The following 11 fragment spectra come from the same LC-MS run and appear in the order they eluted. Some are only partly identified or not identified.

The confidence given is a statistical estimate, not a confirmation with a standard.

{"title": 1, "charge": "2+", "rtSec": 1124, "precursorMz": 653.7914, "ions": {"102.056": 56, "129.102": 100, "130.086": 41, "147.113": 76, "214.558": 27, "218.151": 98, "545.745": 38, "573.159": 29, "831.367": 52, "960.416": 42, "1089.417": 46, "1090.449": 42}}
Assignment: TDREEAEEEAK
Assignment confidence: 0.90
Mods: none
Precursor neutral mass: 1305.568 Da
Labelled peaks: 129.102 is y(1)-H2O, 218.151 is y(2), 147.113 is y(1), 102.056 is E immonium, 1089.417 is b(9), 130.086 is y(1)-NH3, 545.745 is y(9)++

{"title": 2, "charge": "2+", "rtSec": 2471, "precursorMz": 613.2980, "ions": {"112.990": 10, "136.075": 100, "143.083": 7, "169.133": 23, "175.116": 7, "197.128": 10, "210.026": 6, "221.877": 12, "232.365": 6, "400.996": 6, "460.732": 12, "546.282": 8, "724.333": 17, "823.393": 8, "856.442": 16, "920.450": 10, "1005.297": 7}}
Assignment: AAYPVNAM(+15.99)GTSK
Assignment confidence: 0.90
Mods: oxidation on M8
Precursor neutral mass: 1224.581 Da
Labelled peaks: 136.075 is Y immonium, 169.133 is internal-PV-CO, 724.333 is y(7), 460.732 is y(9)++, 920.450 is y(9), 197.128 is internal-PV, 823.393 is y(8), 143.083 is b(2)

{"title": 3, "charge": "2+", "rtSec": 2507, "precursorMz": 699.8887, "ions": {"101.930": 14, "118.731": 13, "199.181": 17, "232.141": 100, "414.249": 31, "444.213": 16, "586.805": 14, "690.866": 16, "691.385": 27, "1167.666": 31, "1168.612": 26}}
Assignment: LITEDKVRPDGR
Assignment confidence: 0.90
Mods: none
Precursor neutral mass: 1397.763 Da
Labelled peaks: 232.141 is y(2), 414.249 is y(7)++, 691.385 is parent-NH3++, 199.181 is a(2), 444.213 is y(4), 586.805 is y(10)++

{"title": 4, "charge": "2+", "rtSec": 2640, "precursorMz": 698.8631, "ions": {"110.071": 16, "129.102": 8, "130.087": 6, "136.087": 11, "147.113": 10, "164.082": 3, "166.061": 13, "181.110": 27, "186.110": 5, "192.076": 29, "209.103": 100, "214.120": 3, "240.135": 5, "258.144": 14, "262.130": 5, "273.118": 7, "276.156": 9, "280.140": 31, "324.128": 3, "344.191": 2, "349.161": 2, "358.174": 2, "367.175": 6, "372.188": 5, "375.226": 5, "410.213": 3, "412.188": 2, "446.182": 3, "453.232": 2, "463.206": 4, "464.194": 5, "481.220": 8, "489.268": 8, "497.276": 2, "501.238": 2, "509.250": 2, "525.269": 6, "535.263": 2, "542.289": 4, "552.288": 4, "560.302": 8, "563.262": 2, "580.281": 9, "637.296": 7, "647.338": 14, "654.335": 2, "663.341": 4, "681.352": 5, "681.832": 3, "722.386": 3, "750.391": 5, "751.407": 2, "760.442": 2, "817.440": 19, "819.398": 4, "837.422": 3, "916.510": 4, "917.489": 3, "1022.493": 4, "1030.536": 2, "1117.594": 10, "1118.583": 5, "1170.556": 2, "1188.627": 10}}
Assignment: AHASNVGISANVEK
Assignment confidence: 0.99
Mods: none
Precursor neutral mass: 1395.712 Da
Labelled peaks: 209.103 is b(2), 280.140 is b(3), 181.110 is a(2), 817.440 is y(8), 110.071 is H immonium, 258.144 is y(2)-H2O, 647.338 is y(6), 147.113 is y(1), 1188.627 is y(12), 1117.594 is y(11), 580.281 is b(6), 276.156 is y(2), 489.268 is y(4), 129.102 is y(1)-H2O, 560.302 is y(5), 481.220 is b(5), 273.118 is internal-ASN, 637.296 is b(7), 130.087 is y(1)-NH3, 367.175 is b(4), 262.130 is b(3)-H2O, 372.188 is internal-ASNV, 375.226 is y(3), 750.391 is b(8), 464.194 is b(5)-NH3, 1022.493 is b(11), 463.206 is b(5)-H2O, 542.289 is y(5)-H2O, 916.510 is y(9), 552.288 is b(12)-H2O++, 819.398 is b(9)-H2O, 663.341 is y(13)++, 410.213 is b(9)-H2O++, 837.422 is b(9), 214.120 is internal-NV, 654.335 is y(13)-H2O++, 1030.536 is y(10), 349.161 is b(4)-H2O, 358.174 is internal-SNVG, 563.262 is b(6)-NH3

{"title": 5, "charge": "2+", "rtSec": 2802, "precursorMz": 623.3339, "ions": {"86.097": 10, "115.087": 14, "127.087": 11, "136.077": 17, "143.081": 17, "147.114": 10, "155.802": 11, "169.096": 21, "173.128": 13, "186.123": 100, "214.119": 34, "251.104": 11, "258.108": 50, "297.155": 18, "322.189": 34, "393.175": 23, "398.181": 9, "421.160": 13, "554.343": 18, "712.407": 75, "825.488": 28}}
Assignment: AADYISAPRPGK
Assignment confidence: 0.99
Mods: none
Precursor neutral mass: 1244.653 Da
Labelled peaks: 186.123 is y(2)-H2O, 712.407 is y(7), 258.108 is b(3), 825.488 is y(8), 169.096 is internal-AP, 554.343 is y(5), 136.077 is Y immonium, 143.081 is b(2), 115.087 is a(2), 86.097 is L/I immonium, 147.114 is y(1)

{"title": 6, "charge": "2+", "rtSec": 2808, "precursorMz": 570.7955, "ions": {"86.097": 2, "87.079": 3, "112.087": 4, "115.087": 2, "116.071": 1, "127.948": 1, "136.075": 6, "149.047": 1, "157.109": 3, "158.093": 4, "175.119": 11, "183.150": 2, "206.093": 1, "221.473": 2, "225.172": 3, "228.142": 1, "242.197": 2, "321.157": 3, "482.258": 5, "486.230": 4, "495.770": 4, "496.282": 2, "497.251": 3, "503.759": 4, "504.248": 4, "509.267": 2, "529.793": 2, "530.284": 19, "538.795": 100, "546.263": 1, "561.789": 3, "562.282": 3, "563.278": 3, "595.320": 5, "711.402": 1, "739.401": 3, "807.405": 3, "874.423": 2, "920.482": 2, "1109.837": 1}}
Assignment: RLM(+15.99)EIGSYR
Assignment confidence: 0.90
Mods: oxidation on M3
Precursor neutral mass: 1139.576 Da
Labelled peaks: 538.795 is parent-CH4SO++, 175.119 is y(1), 136.075 is Y immonium, 595.320 is y(5), 158.093 is y(1)-NH3, 112.087 is R-NH3 immonium, 157.109 is y(1)-H2O, 561.789 is parent-H2O++, 321.157 is y(2)-NH3, 562.282 is parent-NH3++, 242.197 is a(2), 86.097 is L/I immonium, 920.482 is y(8)-CH4SO, 546.263 is b(4)

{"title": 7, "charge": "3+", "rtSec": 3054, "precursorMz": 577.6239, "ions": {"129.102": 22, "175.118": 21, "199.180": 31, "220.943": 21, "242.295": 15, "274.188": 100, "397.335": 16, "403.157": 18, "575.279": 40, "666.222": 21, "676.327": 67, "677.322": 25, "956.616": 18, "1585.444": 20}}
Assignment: LLKDNEDNLTGEDVR
Assignment confidence: 0.90
Mods: none
Precursor neutral mass: 1729.850 Da
Labelled peaks: 274.188 is y(2), 676.327 is y(6), 575.279 is y(5), 199.180 is a(2), 175.118 is y(1)

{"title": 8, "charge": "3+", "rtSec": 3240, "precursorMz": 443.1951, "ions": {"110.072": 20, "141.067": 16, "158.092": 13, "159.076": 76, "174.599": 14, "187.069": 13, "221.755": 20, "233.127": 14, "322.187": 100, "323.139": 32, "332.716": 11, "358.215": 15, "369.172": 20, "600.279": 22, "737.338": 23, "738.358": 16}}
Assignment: DASGPYHYDFR
Assignment confidence: 0.90
Mods: none
Precursor neutral mass: 1326.563 Da
Labelled peaks: 322.187 is y(2), 159.076 is a(2), 737.338 is y(5), 600.279 is y(4), 110.072 is H immonium, 369.172 is y(5)++, 187.069 is b(2), 158.092 is y(1)-NH3

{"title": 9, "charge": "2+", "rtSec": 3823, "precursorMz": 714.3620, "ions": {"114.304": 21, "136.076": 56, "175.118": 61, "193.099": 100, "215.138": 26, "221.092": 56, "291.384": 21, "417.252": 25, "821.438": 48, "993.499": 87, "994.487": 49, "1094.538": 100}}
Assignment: GYITGDQYILER
Assignment confidence: 0.99
Mods: none
Precursor neutral mass: 1426.709 Da
Labelled peaks: 193.099 is a(2), 1094.538 is y(9), 993.499 is y(8), 175.118 is y(1), 221.092 is b(2), 136.076 is Y immonium, 821.438 is y(6), 215.138 is internal-IT, 417.252 is y(3)

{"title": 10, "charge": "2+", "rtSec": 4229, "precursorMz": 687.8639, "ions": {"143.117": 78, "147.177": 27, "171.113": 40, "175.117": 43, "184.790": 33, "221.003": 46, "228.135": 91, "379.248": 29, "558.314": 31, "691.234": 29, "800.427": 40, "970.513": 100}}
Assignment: VAGISM(+15.99)LEHVFR
Assignment confidence: 0.90
Mods: oxidation on M6
Precursor neutral mass: 1373.713 Da
Labelled peaks: 970.513 is y(8)-CH4SO, 228.135 is b(3), 143.117 is a(2), 175.117 is y(1), 800.427 is y(6), 171.113 is b(2), 558.314 is y(4)

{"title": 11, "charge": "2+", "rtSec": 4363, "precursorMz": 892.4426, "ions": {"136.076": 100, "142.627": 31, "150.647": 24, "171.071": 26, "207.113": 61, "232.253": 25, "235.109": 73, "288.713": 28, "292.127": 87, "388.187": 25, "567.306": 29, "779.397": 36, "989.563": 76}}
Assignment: YAGASTDEPLLNELYK
Assignment confidence: 0.60
Other candidates: another sequence or form (0.40)
Precursor neutral mass: 1782.871 Da
Labelled peaks: 136.076 is Y immonium, 292.127 is b(3), 989.563 is y(8), 235.109 is b(2), 207.113 is a(2)

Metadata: Organisms in this study: Streptococcus pneumoniae TIGR4 and Streptococcus pneumoniae D39. Cleavage enzyme: trypsin. Instrument used: Q Exactive HF.